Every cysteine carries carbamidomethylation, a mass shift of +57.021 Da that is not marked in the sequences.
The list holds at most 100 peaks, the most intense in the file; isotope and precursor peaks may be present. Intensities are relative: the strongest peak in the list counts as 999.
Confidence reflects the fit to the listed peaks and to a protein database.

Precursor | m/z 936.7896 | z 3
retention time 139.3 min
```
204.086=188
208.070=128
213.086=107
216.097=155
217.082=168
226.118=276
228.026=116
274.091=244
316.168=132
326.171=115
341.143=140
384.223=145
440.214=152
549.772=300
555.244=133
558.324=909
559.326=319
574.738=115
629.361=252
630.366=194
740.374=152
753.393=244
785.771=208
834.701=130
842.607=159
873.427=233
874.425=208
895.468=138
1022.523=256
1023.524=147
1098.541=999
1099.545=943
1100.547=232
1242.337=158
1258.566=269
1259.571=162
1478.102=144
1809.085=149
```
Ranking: {"APTPLDWLQLENTACPQDEAPGSGLK": "60%"}
Matched peaks:
216.097,internal NT
226.118,internal PQ
326.171,internal PLD
341.143,internal PQD
549.772,y11++
558.324,y6
559.326,y6 isotope
629.361,y7
630.366,y7 isotope
753.393,internal PLDWLQ
873.427,y9
874.425,y9 isotope
1022.523,b9
1023.524,b9 isotope
1098.541,y11
1099.545,y11 isotope
1100.547,y11 2nd isotope
1258.566,y12
1259.571,y12 isotope

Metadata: The origin of the sample is Sparus aurata. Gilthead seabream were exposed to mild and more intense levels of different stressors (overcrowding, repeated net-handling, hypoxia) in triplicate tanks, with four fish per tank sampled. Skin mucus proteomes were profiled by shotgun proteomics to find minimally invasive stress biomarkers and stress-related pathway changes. Recorded for this sample: material: skin mucus; treatment: hypoxia. The proteins had been digested by trypsin. Analysis was carried out on Q Exactive.